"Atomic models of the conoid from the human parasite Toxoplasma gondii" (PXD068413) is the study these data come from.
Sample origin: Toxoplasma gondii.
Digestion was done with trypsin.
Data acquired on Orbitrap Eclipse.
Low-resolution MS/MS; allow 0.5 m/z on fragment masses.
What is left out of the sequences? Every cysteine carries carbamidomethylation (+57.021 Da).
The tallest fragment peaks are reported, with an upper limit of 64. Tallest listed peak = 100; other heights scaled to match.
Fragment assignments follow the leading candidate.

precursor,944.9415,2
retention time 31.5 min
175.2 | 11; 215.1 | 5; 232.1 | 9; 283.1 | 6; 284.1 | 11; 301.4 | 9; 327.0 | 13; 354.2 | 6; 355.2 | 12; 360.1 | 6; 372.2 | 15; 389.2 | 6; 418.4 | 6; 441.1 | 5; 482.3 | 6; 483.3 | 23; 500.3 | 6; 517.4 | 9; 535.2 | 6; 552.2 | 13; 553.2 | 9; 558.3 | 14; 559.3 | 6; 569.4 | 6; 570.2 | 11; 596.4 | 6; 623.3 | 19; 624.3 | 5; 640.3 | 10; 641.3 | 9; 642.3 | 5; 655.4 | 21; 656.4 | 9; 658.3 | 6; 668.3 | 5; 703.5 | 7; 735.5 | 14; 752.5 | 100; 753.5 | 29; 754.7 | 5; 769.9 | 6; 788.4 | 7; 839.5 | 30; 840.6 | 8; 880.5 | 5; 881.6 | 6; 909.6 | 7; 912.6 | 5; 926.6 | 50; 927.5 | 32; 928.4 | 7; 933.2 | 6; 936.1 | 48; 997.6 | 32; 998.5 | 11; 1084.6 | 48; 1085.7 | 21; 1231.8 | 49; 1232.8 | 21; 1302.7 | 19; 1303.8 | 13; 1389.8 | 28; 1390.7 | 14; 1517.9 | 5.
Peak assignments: 175.2 = y1 | 232.1 = y2 | 360.1 = y3 | 558.3 = y5 | 655.4 = y6 | 752.5 = y7 | 839.5 = y8 | 926.6 = y9 | 997.6 = y10 | 1084.6 = y11 | 1231.8 = y12 | 1302.7 = y13 | 1389.8 = y14 | 1517.9 = y15 | 301.4 = b3 | 372.2 = b4 | 500.3 = b5 | 658.3 = b7 | 735.5 = y7-NH3 | 909.6 = y9-NH3 | 283.1 = b3-H2O | 284.1 = b3-NH3 | 354.2 = b4-H2O | 355.2 = b4-NH3 | 482.3 = b5-H2O | 483.3 = b5-NH3 | 569.4 = b6-H2O | 570.2 = b6-NH3 | 640.3 = b7-H2O | 788.4 = b8-NH3 | 936.1 = parent-H2O²⁺ | 656.4 = y6 M+1 | 753.5 = y7 M+1 | 840.6 = y8 M+1 | 927.5 = y9 M+1 | 998.5 = y10 M+1 | 1085.7 = y11 M+1 | 1232.8 = y12 M+1 | 1303.8 = y13 M+1 | 1390.7 = y14 M+1
Sequence: QGDAQSAFSASSPPPTQGR (0.99)
PTMs: none
Calculated mass: 1887.8711 Da
Cleavages seen: 15 of 18
Protein match: Guanylate-binding protein (TGME49_310220, S8G3K6)
Organism: Toxoplasma gondii
Observed mass: 1887.868 Da
Stretches of unproven order: Q1-D3, P15-T16